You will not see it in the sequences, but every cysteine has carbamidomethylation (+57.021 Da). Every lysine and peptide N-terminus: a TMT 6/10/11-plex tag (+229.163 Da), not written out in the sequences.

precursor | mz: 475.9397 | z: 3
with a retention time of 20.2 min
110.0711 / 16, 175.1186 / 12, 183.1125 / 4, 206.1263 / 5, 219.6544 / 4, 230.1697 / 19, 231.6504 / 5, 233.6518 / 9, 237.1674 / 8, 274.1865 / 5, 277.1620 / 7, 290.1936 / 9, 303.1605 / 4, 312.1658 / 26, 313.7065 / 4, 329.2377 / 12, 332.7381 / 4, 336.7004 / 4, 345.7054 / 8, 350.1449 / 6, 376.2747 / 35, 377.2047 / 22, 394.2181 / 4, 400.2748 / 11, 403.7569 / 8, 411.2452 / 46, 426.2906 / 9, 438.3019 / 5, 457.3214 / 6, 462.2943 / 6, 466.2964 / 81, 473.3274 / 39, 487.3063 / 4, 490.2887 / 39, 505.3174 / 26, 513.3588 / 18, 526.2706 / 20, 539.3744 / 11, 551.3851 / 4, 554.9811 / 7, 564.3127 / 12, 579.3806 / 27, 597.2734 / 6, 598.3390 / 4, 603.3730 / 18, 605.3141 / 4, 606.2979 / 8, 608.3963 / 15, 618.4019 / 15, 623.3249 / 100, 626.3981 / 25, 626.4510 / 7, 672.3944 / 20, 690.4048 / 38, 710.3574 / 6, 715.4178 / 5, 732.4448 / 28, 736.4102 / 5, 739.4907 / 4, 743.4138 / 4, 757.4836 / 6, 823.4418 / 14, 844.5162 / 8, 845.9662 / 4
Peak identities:
| m/z | ion |
|---|---|
| 623.3249 | y5+ |
| 411.2452 | y3+ |
| 490.2887 | b2+ |
| 690.4048 | b4+ |
| 312.1658 | y5++ |
| 377.2047 | b1+ |
| 672.3944 | b4-H2O+ |
| 526.2706 | y4+ |
| 230.1697 | whole tag |
| 603.3730 | b3+ |
| 110.0711 | immonium H |
| 823.4418 | y7+ |
| 175.1186 | y1+ |
| 539.3744 | b3-CH4SO+ |
| 426.2906 | b2-CH4SO+ |
| 606.2979 | y5-NH3+ |
| 462.2943 | a2+ |
| 350.1449 | int PDH |
| 736.4102 | y6+ |
| 206.1263 | y3++ |
| 274.1865 | y2+ |
| 303.1605 | y5-H2O++ |
| 605.3141 | y5-H2O+ |
| 394.2181 | y3-NH3+ |
| 739.4907 | b5-CH4SO+ |
Proposed peptide: M(ox)LLSLPDHVR (very strong, 99%)
Precursor error: -2.8 ppm | Bonds covered: 9 of 9 | Protein: Metallo-beta-lactamase domain-containing protein (CTHT_0049470, G0SBA0) | Location: 301-310 | Organism: Chaetomium thermophilum | Order not shown by the fragments: none

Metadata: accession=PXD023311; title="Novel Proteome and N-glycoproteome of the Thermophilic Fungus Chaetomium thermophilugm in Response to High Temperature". The sample was taken from Thermochaetoides thermophila. Conditions of this sample: strain: CGMCC 3.17990; material: mycelium; medium: CCM medium; time: 3 days growth; temperature: 30, 50 and 55 °C mixed in one TMT set; fraction: 16. Proteins were subjected to digestion with trypsin. The instrument in this experiment was Q Exactive Plus; ions were fragmented by HCD.